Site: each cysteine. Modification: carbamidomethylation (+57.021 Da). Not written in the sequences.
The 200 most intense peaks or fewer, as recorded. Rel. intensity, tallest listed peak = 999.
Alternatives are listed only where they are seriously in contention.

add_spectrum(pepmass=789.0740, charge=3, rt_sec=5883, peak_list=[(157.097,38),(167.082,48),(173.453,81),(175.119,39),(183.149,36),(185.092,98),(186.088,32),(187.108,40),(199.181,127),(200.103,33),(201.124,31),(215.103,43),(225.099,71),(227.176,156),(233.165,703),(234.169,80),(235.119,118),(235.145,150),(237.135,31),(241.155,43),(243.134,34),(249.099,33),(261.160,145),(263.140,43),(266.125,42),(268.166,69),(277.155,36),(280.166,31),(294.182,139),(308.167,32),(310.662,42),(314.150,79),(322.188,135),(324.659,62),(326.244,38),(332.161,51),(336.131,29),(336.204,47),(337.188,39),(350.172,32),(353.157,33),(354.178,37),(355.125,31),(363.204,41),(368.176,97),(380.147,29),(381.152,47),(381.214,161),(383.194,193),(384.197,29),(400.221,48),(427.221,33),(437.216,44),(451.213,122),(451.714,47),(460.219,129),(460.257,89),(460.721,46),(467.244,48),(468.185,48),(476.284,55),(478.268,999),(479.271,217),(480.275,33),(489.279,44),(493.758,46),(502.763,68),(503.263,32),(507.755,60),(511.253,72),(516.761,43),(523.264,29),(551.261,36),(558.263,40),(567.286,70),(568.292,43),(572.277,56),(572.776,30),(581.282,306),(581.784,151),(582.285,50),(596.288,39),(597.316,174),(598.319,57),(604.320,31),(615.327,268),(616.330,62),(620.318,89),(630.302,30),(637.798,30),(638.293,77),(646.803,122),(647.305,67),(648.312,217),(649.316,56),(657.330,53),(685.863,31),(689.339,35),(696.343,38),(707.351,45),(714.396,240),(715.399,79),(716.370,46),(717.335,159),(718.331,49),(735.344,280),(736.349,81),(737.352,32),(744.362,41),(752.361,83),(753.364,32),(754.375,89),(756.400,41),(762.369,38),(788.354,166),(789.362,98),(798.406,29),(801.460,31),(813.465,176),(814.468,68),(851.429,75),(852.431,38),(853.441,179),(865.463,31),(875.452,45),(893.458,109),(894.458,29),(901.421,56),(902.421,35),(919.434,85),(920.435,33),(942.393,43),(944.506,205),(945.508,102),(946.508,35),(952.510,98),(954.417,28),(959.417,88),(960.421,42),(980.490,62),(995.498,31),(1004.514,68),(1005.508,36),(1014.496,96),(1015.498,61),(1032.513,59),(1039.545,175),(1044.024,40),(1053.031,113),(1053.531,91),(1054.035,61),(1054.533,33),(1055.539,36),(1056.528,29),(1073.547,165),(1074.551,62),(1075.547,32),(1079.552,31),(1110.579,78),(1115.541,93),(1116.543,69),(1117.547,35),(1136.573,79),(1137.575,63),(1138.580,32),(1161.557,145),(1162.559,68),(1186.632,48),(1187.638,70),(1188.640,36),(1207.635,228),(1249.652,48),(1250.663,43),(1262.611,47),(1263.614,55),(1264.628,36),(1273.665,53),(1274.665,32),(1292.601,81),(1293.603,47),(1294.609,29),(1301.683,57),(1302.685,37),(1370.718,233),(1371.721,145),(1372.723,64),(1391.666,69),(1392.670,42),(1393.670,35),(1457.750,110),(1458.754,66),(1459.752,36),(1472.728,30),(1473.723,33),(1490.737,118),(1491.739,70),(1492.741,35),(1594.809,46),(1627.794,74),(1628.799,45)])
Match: LFPGLDQHSPSLEMVVHPSFK, very high
PTMs: none | Formula: C109H165N27O30S | Matched intensity: 48% | Bond coverage: 15 of 20 | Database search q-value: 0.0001 | Source protein: DUF2194 domain-containing protein (HMPREF0397_0704, D5RBW9) | Protein positions: 174-194 | Taxon: Fusobacterium nucleatum | Precursor neutral mass: 2364.200 Da
Peak annotations:
157.097  internal SP-CO
167.082  internal SP-H2O
185.092  internal SP
201.124  internal SL
225.099  internal HS
233.165  a2
234.169  a2 isotope
235.119  internal HP
237.135  internal VH
243.134  internal LE
261.160  b2
266.125  internal QH
268.166  internal PGL
277.155  y2-NH3
294.182  y2
308.167  y5++
314.150  internal PSF-H2O
332.161  internal PSF
336.204  internal VVH
353.157  internal QHS
363.204  y3-H2O
381.152  internal DQH
381.214  y3
383.194  internal PGLD
384.197  internal PGLD isotope
427.221  internal PSLE
460.257  y4-H2O
467.244  internal MVVH
468.185  internal DQHS
478.268  y4
479.271  y4 isotope
480.275  y4 2nd isotope
511.253  internal PGLDQ
558.263  internal PSLEM
597.316  y5-H2O
598.319  y5-H2O isotope
615.327  y5
616.330  y5 isotope
648.312  internal PGLDQH
649.316  internal PGLDQH isotope
657.330  internal PSLEMV
685.863  y12++
714.396  y6
715.399  y6 isotope
754.375  b7-NH3
813.465  y7
814.468  y7 isotope
944.506  y8
945.508  y8 isotope
946.508  y8 2nd isotope
995.498  b9
1004.514  y18++
1044.024  y19-H2O++
1053.031  y19++
1053.531  y19++ isotope
1054.035  y19++ 2nd isotope
1054.533  y19++ 3rd isotope
1055.539  y9-H2O
1056.528  y9-NH3
1073.547  y9
1074.551  y9 isotope
1075.547  y9 2nd isotope
1186.632  y10
1187.638  y10 isotope
1188.640  y10 2nd isotope
1273.665  y11
1274.665  y11 isotope
1370.718  y12
1371.721  y12 isotope
1372.723  y12 2nd isotope
1457.750  y13
1458.754  y13 isotope
1459.752  y13 2nd isotope
1594.809  y14
Likely also present: GGAQFTYVSLDDFR [z=2] - y1 175.119, b3 186.088, y2 322.188, y3 437.216, y6 752.361, y7 851.429, y8 1014.496, y9 1115.541, y10 1262.611

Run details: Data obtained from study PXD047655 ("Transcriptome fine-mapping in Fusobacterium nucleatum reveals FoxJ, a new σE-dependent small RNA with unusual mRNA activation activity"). Species sampled: Fusobacterium nucleatum subsp. nucleatum ATCC 23726. Experimental condition: strain: ATCC 23726; material: cells; genome: NZ_CP028109.1. Proteins were digested with trypsin. Precursors were fragmented using HCD; instrument: Orbitrap Fusion.